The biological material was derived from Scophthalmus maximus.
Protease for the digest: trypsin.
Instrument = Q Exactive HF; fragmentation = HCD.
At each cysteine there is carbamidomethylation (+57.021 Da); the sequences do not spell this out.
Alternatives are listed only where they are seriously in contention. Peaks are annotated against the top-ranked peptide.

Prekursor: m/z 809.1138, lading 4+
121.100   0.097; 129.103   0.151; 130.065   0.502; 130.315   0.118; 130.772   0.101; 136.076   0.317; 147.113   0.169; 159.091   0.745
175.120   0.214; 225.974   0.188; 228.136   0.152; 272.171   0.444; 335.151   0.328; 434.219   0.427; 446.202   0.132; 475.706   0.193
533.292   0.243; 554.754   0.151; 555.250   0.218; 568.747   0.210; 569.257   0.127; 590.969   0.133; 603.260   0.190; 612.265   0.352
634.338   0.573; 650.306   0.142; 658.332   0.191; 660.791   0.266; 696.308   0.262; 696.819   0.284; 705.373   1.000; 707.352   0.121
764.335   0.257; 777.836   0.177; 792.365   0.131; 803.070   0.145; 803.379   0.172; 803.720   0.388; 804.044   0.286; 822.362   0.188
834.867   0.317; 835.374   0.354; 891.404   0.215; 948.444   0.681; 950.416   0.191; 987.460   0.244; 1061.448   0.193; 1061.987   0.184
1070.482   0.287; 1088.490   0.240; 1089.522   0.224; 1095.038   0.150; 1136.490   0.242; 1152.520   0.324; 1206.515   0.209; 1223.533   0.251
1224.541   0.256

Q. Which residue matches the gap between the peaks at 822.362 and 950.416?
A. The gap is 128.054, which matches glutamine (Q), residue mass 128.059.

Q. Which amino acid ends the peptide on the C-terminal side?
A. The residue is arginine (R).

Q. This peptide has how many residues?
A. It has 27 residues.

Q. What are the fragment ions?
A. Y immonium (136.076), W immonium (159.091), y1 (175.120), internal-NL (228.136), y2 (335.151), y3 (434.219), internal-PAYN (446.202), b8^2 (475.706), y4 (533.292), b9^2 (568.747), b10-H2O^2 (603.260), b10^2 (612.265), y5 (634.338), b5 (650.306), b11^2 (660.791), b12^2 (696.308), y6 (705.373), b13^2 (777.836), b7 (822.362), b14^2 (834.867), b14^2 iso1 (835.374), b15^2 (891.404), y8 (948.444), b8 (950.416), b18-NH3^2 (1061.448), b9 (1136.490), y10 (1152.520), b10-NH3 (1206.515), b10 (1223.533), b10 iso1 (1224.541)

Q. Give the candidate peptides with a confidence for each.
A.
1. VEFHHGDQWSPAYNLNWGM[+15.9949]NEATVVCR [99%]

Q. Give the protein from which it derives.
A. Soluble scavenger receptor cysteine-rich domain-containing protein SSC5D (SMAX5B_008157, A0A2U9CTD0), residues 777 to 803 (not unique: other genes encoding it, 2).